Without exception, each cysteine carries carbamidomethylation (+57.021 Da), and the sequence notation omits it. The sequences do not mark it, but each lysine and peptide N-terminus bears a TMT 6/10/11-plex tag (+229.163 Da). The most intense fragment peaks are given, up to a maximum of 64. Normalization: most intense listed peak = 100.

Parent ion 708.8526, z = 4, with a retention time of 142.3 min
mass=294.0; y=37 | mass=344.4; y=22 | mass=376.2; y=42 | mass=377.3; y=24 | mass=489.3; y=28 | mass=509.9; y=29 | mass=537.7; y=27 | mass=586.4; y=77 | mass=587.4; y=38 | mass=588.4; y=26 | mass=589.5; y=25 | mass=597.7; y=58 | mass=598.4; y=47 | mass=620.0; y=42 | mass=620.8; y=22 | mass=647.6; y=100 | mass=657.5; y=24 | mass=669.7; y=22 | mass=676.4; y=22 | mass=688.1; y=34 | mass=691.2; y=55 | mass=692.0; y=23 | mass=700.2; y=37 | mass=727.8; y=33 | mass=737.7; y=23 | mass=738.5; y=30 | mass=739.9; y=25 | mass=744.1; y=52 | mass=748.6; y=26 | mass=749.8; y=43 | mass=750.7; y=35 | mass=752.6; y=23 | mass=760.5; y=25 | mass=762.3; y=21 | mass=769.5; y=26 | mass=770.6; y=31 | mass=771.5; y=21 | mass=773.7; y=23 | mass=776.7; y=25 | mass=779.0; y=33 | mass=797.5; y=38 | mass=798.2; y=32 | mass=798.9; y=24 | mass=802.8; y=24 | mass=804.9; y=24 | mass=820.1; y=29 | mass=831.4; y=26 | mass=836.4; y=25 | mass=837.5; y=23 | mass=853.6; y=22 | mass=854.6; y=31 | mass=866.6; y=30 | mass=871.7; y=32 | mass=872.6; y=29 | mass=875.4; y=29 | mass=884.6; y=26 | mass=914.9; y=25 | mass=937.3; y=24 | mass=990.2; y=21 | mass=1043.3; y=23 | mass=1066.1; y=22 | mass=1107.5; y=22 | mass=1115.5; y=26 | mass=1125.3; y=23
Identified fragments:
ion	m/z
y1 +K	376.2
y2 +I	489.3
y3 +P	586.4
y3(2+)	294.0
y9(2+)	620.0
y10(2+) +V	669.7
y12(2+) +SD	770.6
y13(2+) +V	820.1
y14(2+) +E	884.6
b5	836.4
b6 +T	937.3
b10(2+)	691.2
b11(2+) +D	748.6
b13(2+) +VF	871.7
b14(2+) +S	914.9
y3 iso1	587.4
Sequence: M[+15.9949]QEAMTQEVSDVFSDTTTPIK, probability 0.65; else MQEAM[+15.9949]TQEVSDVFSDTTTPIK, probability 0.35
The site of the modification is ambiguous.
Source protein: Vinculin (VCL, P18206)
Position in protein: 587-607
Organism: Homo sapiens

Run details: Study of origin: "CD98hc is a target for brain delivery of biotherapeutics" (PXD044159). Sample species: Homo sapiens. Digest: trypsin. Acquired on Orbitrap Fusion with CID. MS2 resolution: low (0.5 m/z tolerance).